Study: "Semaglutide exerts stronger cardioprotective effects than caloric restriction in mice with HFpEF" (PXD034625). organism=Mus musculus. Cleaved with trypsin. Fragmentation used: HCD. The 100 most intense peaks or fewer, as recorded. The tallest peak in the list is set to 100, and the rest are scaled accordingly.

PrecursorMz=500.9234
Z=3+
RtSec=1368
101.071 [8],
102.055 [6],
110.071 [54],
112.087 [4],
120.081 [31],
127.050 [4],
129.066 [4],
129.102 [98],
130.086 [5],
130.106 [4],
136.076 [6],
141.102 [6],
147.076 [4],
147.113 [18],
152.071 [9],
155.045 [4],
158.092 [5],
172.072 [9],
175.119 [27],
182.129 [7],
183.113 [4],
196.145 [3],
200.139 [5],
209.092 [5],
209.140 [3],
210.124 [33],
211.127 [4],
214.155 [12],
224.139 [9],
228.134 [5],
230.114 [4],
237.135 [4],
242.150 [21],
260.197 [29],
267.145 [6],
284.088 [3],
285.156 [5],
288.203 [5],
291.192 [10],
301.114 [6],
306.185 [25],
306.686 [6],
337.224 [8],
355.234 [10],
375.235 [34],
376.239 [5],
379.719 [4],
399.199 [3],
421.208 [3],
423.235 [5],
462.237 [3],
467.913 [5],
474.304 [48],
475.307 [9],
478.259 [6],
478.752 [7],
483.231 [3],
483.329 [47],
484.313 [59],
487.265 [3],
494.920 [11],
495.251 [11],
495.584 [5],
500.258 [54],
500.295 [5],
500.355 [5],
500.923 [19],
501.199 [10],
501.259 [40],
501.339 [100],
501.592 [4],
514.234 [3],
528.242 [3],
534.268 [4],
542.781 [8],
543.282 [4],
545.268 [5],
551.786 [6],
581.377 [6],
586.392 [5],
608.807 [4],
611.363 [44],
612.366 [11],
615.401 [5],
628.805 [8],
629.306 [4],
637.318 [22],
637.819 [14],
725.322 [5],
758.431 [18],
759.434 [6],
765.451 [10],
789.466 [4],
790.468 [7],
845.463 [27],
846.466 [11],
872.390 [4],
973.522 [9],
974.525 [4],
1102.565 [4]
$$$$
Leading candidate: [+27.9949]-AKGNEQSFHVSLR
Reliability: highly likely
Modified residues: formylation on the N-terminus
Chemical formula: C64H101N21O21
Share of listed intensity explained: 49%
Bond coverage: 12 of 12
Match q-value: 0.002
Neutral mass: 1499.748 Da
Assignments: y1 175.12; y2 288.20; y3 375.24; y4 474.30; y5 611.36; y5++ 306.19; y6 758.43; y6++ 379.72; y7 845.46; y7++ 423.24; y8 973.52; y8++ 487.27; y9 1102.57; y9++ 551.79; y10++ 608.81; y11++ 637.32; y12+++ 467.91; b2 228.13; b3 285.16; b4 399.20; b5 528.24; b9++ 514.23; y1-NH3 158.09; y8-H2O++ 478.26; y8-NH3++ 478.75; y9-H2O++ 542.78; y11-NH3++ 628.81; b2-H2O 210.12; b3-H2O 267.15; b7-H2O 725.32; b8-H2O 872.39; a2 200.14; precursor-H2O+++ 494.92; precursor+++ 500.92; internal-GN 172.07; internal-HV-CO 209.14; internal-HV 237.14; internal-GNE 301.11; immonium Q 101.07; immonium E 102.06; immonium H 110.07; immonium R-NH3 112.09; immonium F 120.08; b2-H2O M+1 211.13; y5++ M+1 306.69; y3 M+1 376.24; y4 M+1 475.31; precursor-H2O+++ M+1 495.25; precursor-H2O+++ M+2 495.58; y9-H2O++ M+1 543.28; y5 M+1 612.37; y11-NH3++ M+1 629.31; y11++ M+1 637.82; y6 M+1 759.43; y7 M+1 846.47; y8 M+1 974.53